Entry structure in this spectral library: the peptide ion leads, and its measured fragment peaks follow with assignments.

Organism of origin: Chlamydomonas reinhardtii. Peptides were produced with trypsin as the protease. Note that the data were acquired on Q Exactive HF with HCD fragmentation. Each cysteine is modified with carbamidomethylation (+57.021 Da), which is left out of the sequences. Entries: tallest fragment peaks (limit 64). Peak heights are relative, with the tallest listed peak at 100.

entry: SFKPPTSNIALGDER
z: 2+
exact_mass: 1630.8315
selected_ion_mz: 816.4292
mzs: [115.086, 116.070, 120.081, 129.066, 129.102, 130.086, 136.075, 141.102, 147.112, 155.081, 159.091, 169.097, 171.113, 175.119, 183.148, 185.128, 195.113, 197.128, 199.108, 201.087, 207.113, 209.091, 211.145, 215.139, 217.133, 219.113, 226.118, 227.102, 240.135, 241.081, 245.129, 257.161, 258.107, 258.145, 269.124, 276.169, 282.181, 298.138, 304.161, 306.144, 316.166, 320.160, 354.211, 382.208, 400.182, 425.218, 453.213, 524.252, 540.292, 590.330, 635.327, 660.330, 687.384, 798.409, 851.432, 966.491, 974.488, 981.522, 1052.576, 1068.551, 1075.536, 1165.639, 1172.594, 1269.648]
intensities: [7, 6, 26, 5, 100, 6, 9, 21, 7, 7, 16, 39, 7, 23, 4, 4, 5, 7, 8, 6, 13, 6, 4, 6, 15, 6, 9, 5, 4, 4, 4, 4, 6, 4, 15, 4, 8, 5, 40, 8, 7, 7, 5, 5, 5, 4, 11, 7, 4, 11, 15, 10, 11, 17, 5, 5, 6, 5, 7, 5, 8, 5, 19, 21]
ion: [null, null, "F immonium", null, null, null, null, null, null, null, null, null, null, "y1", null, null, null, null, null, null, "a2", null, null, null, null, null, null, null, null, null, null, null, null, null, null, null, null, null, "y2", null, null, null, null, null, "int(PTSN)", null, null, null, null, null, "y12^2", "y6", null, null, null, null, "y9", null, null, null, "y10", null, "y11", "y12"]
Estimated confidence: 99%

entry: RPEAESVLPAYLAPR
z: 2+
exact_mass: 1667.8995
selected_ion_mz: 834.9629
mzs: [115.087, 120.081, 129.103, 129.111, 130.086, 136.076, 140.082, 141.102, 147.113, 157.108, 158.093, 159.091, 169.097, 175.119, 186.088, 212.140, 215.138, 226.119, 227.104, 233.128, 240.135, 253.093, 254.161, 255.145, 261.124, 269.124, 272.172, 287.137, 298.140, 304.165, 310.176, 312.159, 332.160, 340.162, 343.207, 358.172, 363.135, 372.166, 413.183, 421.156, 463.236, 478.196, 478.266, 509.239, 549.301, 587.227, 605.241, 623.250, 650.359, 769.388, 787.443, 817.414, 825.947, 826.445, 882.465, 1050.564, 1086.637, 1185.622, 1213.632, 1286.718, 1298.715, 1369.752, 1397.780, 1512.795]
intensities: [7, 13, 32, 5, 5, 32, 6, 8, 10, 12, 6, 18, 32, 28, 13, 5, 5, 9, 6, 8, 6, 6, 12, 23, 15, 20, 22, 13, 8, 6, 26, 5, 34, 18, 6, 10, 5, 7, 5, 12, 5, 5, 100, 5, 8, 8, 13, 5, 5, 5, 6, 5, 5, 29, 15, 10, 8, 6, 8, 6, 6, 9, 5, 11]
ion: [null, null, null, "a1", null, "Y immonium", null, null, null, "y1-18", "y1-17", null, null, "y1", null, null, null, null, null, null, null, null, "b2", "y2-17", null, null, "y2", null, "int(PEA)", null, null, null, "int(PAY)", null, "y3", null, null, null, null, null, null, null, null, null, null, null, null, null, null, "b7", "y7", null, "precursor-18^2", "precursor-17^2", "b8", "b10", "y10", "a11", "b11", "y12", null, null, null, "y14"]
Estimated confidence: 99%